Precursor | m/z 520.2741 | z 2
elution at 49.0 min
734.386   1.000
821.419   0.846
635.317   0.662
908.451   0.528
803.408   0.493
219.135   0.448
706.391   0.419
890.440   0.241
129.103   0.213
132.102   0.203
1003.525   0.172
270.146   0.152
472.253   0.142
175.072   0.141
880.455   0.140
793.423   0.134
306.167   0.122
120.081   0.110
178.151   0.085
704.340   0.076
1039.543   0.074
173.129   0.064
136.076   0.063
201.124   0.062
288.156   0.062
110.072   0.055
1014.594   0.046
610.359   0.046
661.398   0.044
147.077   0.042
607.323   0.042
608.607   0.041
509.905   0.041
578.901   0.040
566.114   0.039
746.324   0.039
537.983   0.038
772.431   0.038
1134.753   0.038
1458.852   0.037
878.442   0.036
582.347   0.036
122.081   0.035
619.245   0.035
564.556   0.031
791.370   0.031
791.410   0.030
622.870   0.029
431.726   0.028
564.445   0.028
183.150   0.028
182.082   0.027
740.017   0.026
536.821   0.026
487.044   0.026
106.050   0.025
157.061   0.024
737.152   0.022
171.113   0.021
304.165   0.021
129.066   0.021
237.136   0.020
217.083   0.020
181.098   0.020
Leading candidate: SRVEYVSSL
ID confidence: 0.99
Modifications: none
Molecular formula: C45H74N12O16
Matched intensity: 74%
Backbone bonds with an ion: 5 of 8
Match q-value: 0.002
Taxon: Homo sapiens
Neutral mass: 1038.534 Da
Ion assignments:
734.386 b6+
821.419 b7+
635.317 b5+
908.451 b8+
803.408 b7-H2O+
219.135 y2+
706.391 a6+
890.440 b8-H2O+
132.102 y1+
472.253 b4+
175.072 int SS
880.455 a8+
793.423 a7+
306.167 y3+
1039.543 precursor+
136.076 Imm-Y
201.124 y2-H2O+
288.156 y3-H2O+
147.077 int SS-CO
607.323 a5+
157.061 int SS-H2O

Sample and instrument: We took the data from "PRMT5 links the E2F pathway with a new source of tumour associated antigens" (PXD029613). The sample analysed here came from Homo sapiens. Experimental condition: strain: HCT116; material: colon cancer cells. Data were acquired on peptides that had not been treated with a protease. The mass spectrometer used for acquisition was Orbitrap Fusion Lumos.